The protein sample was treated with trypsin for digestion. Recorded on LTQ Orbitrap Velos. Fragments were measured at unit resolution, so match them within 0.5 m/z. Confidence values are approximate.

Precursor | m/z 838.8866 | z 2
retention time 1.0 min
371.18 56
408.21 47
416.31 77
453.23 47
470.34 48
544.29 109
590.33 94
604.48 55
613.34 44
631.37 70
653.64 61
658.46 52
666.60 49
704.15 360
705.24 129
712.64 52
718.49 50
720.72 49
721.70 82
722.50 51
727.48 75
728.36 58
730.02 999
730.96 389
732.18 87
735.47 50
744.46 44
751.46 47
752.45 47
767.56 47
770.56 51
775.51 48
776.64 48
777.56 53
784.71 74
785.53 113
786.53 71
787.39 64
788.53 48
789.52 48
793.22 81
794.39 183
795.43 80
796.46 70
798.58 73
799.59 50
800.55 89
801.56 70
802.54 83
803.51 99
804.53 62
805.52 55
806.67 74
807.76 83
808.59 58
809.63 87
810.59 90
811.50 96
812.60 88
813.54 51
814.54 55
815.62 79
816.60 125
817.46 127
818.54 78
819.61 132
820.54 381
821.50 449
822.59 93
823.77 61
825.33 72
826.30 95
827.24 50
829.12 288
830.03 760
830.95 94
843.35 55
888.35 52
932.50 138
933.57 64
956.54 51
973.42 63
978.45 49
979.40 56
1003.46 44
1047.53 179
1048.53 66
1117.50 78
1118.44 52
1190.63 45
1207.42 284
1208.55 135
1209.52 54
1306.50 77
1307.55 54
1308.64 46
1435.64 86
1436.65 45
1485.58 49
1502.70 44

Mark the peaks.
371.18 = b3+; 416.31 = y3+; 453.23 = b4-NH3+; 470.34 = b4+; 544.29 = y4+; 613.34 = b5-NH3+; 704.15 = y5+; 705.24 = y5+ M+1; 817.46 = y6+; 818.54 = y6+ M+1; 830.03 = p-H2O++; 843.35 = b7-NH3+; 932.50 = y7+; 933.57 = y7+ M+1; 973.42 = b8+; 1047.53 = y8+; 1048.53 = y8+ M+1; 1207.42 = y9+; 1208.55 = y9+ M+1; 1306.50 = y10+; 1307.55 = y10+ M+1; 1435.64 = y11+; 1436.65 = y11+ M+1; 1485.58 = b12-NH3+; 1502.70 = b12+

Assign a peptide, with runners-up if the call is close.
QLEVC(cam)DDIC(cam)QQIR - secure, 99%

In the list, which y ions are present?
y3, y4, y5, y6, y7, y8, y9, y10 and y11.

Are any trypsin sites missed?
Zero missed sites.

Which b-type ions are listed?
b3, b4, b8 and b12.